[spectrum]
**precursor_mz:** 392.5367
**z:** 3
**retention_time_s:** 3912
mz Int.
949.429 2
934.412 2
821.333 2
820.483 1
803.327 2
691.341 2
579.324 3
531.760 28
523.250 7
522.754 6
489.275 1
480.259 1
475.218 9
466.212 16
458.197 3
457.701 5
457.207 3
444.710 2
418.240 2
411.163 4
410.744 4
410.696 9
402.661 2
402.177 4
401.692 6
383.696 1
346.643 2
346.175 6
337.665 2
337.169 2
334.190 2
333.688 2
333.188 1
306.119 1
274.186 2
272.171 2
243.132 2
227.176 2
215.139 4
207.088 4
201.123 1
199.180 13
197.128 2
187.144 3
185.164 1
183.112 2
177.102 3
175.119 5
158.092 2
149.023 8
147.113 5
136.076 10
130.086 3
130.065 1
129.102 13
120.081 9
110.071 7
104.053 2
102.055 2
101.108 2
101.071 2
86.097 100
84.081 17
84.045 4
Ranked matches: none found
Neutral mass: 1174.588 Da

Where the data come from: The study's record names Homo sapiens and Mus musculus. Enzyme: trypsin. The mass spectrometer used for acquisition was Q Exactive.